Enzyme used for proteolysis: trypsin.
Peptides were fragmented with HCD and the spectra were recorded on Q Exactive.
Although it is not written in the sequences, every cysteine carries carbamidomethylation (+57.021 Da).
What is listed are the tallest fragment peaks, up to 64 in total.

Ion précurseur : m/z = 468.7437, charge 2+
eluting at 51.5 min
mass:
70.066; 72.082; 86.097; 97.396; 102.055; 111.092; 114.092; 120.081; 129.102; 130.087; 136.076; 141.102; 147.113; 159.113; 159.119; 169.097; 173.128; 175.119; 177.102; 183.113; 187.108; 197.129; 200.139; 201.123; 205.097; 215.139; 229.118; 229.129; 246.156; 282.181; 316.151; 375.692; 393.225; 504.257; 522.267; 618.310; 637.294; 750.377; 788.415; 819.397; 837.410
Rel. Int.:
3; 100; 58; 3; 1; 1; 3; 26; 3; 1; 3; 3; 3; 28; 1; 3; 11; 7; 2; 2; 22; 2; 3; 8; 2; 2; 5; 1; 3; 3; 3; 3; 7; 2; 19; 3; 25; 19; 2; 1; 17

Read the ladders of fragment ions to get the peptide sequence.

The uncharged mass of the precursor at m/z 468.7437 (2+) is 935.473 Da.

Series: y; read from: C-terminus; start: water plus a proton (19.018):
y1 175.119: +156.101 = R
y2 246.156: +71.037 = A
y3 393.225: +147.069 = F
y4 522.267: +129.042 = E
y5 637.294: +115.027 = D
y6 750.377: +113.083 = L/I
y7 837.410: +87.033 = S
MH+ exceeds the last y ion by 99.07, corresponding to V

The spectrum is assigned to VSLDEFAR, calculated mass 935.471 Da. The masses do not tell L from I, so that choice is not read from the ladders.

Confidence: high
Peak annotations:
72.082  imm V
86.097  imm L/I
159.113  a2
120.081  imm F
637.294  y5
187.108  b2
750.377  y6
522.267  y4
837.410  y7
173.128  int SL-28
201.123  int SL
393.225  y3
175.119  y1
229.118  int LD
282.181  b3-18
169.097  b2-18
375.692  y6(2+)
316.151  int SLD
246.156  y2
183.113  int SL-18
504.257  y4-18
229.129  y2-17
102.055  imm E
819.397  y7-18